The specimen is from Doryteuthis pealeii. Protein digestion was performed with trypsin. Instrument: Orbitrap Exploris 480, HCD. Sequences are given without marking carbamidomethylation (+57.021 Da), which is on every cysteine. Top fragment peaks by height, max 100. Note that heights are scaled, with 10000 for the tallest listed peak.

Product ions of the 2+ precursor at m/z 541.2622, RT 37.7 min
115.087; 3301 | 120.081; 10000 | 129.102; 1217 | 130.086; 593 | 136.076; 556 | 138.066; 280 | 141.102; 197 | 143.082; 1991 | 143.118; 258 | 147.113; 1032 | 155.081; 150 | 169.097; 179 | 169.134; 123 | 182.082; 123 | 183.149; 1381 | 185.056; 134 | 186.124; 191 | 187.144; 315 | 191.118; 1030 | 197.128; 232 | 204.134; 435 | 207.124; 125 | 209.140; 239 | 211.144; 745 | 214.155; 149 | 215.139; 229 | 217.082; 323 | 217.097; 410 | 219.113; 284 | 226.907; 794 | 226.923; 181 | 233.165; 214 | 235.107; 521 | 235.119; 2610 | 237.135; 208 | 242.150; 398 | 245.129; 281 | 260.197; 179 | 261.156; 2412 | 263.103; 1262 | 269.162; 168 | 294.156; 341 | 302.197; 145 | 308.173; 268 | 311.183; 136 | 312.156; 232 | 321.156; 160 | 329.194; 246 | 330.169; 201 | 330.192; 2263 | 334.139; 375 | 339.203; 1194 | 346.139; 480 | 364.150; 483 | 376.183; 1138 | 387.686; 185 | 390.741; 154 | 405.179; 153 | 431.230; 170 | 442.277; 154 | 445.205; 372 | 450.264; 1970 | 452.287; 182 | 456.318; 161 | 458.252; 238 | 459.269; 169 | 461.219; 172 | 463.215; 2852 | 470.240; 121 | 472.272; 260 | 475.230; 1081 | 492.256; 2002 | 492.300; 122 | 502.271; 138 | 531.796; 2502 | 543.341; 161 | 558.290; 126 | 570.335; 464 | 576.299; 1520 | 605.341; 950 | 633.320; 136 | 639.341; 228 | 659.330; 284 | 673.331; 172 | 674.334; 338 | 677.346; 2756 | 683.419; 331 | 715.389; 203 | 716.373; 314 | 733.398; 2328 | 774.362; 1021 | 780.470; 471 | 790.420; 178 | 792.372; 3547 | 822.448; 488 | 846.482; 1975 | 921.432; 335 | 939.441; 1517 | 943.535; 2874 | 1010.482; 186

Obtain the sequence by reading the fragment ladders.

Precursor m/z 541.2622, charge 2+, neutral mass 1080.510 Da.

Beginning at water plus a proton (19.018), read the y ions from the C-terminus:
y1 147.113: +128.095 = K
y2 204.134: +57.021 = G
y3 261.156: +57.022 = G
y4 376.183: +115.027 = D
y5 463.215: +87.032 = S
y6 576.299: +113.084 = L/I
y7 677.346: +101.047 = T
y8 792.372: +115.026 = D
y9 939.441: +147.069 = F
y10 1010.482: +71.041 = A
End of the y ladder to MH+: 71.04 = A

b fragments, read from the N-terminus, starting with one proton (1.007):
b2 143.082: +142.075 = tentatively A + A
b4 405.179: +262.097 = a gap that could be D + F, or M + M

AAFDTLSDGGK matches; calculated mass 1080.509 Da. The masses do not tell L from I, so that choice is not read from the ladders.

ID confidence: very strong, 99%
Peak annotations: imm(F) = 120.081, y8 = 792.372, a2 = 115.087, y5 = 463.215, y7 = 677.346, y3 = 261.156, b2 = 143.082, y6 = 576.299, y9 = 939.441, internal FD = 263.103, y1-H2O = 129.102, y4 = 376.183, y1 = 147.113, internal AF-CO = 191.118, y8-H2O = 774.362, y1-NH3 = 130.086, internal FD-CO = 235.107, internal FDT = 364.150, internal FDT-H2O = 346.139, y2 = 204.134, internal AFD = 334.139, y5-H2O = 445.205, y9-H2O = 921.432, internal DT = 217.082, internal TL-CO = 187.144, internal AF = 219.113, y7-H2O = 659.330, internal TL-H2O = 197.128, internal TL = 215.139, y7-H2O++ = 330.169, y2-H2O = 186.124, y10 = 1010.482, y8-H2O++ = 387.686, y9-H2O++ = 461.219, b4 = 405.179, y6-H2O = 558.290